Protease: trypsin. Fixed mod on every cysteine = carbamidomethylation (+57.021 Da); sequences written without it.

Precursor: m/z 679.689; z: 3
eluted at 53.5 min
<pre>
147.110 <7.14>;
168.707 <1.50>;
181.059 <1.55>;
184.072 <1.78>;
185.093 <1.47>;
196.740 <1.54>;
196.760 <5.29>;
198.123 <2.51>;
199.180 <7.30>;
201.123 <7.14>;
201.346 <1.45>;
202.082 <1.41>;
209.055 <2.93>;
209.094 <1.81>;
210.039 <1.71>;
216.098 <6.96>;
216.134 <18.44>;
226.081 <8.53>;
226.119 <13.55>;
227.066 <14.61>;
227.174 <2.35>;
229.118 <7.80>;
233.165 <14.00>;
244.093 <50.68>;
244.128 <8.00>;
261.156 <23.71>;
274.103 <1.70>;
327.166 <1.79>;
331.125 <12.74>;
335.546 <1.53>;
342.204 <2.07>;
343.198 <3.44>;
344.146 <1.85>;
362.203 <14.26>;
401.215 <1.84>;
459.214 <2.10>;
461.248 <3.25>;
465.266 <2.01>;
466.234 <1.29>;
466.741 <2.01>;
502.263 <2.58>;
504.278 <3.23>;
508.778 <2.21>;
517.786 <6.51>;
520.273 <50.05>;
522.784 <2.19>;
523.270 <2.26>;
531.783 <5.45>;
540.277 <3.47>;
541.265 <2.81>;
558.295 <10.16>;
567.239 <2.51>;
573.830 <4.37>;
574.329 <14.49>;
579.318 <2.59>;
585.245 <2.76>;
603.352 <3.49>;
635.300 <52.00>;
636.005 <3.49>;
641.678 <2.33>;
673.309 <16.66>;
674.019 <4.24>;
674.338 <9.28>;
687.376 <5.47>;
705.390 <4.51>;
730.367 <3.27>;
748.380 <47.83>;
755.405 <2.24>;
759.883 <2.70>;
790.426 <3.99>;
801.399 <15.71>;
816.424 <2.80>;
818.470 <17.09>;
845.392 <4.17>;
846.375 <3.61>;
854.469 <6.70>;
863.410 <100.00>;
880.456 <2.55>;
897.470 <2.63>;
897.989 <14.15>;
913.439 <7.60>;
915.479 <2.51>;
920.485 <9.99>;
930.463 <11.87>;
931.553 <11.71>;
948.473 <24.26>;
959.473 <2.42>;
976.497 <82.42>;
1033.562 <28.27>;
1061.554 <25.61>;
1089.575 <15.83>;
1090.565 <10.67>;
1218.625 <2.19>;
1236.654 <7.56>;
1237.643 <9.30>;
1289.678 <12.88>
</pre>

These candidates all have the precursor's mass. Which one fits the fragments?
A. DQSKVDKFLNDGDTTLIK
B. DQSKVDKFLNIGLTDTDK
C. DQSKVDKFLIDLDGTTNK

(C)
The matched b and y ions number 15 for A, 14 for B and 21 for C.

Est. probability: 99%
Peak labels: [(147.11, "y1+"), (198.12, "internal-SK-H2O"), (199.18, "internal-LI-CO"), (201.12, "internal-ID-CO"), (216.10, "a2+"), (216.13, "internal-SK"), (226.08, "b2-H2O+"), (227.07, "b2-NH3+"), (227.17, "internal-LI"), (229.12, "internal-ID"), (244.09, "b2+"), (244.13, "y2-NH3+"), (261.16, "y2+"), (274.10, "internal-DGT"), (331.13, "b3+"), (342.20, "internal-LID"), (343.20, "internal-KVD"), (344.15, "internal-DLD"), (362.20, "y3+"), (401.22, "b7++"), (459.21, "b4+"), (466.23, "b8-NH3++"), (502.26, "y5-H2O+"), (504.28, "internal-DKFL"), (520.27, "y5+"), (540.28, "b5-H2O+"), (541.27, "b5-NH3+"), (558.30, "b5+"), (579.32, "b10-NH3++"), (635.30, "y6+"), (673.31, "b6+"), (674.02, "prec-NH3+++"), (730.37, "y7-H2O+"), (748.38, "y7+"), (801.40, "b7+"), (845.39, "y8-H2O+"), (846.38, "y8-NH3+"), (863.41, "y8+"), (880.46, "b16-NH3++"), (897.47, "y16++"), (920.49, "a8+"), (930.46, "b8-H2O+"), (948.47, "b8+"), (959.47, "y9-NH3+"), (976.50, "y9+"), (1033.56, "a9+"), (1061.55, "b9+"), (1089.58, "y10+"), (1218.63, "y11-H2O+"), (1236.65, "y11+"), (1289.68, "b11+")]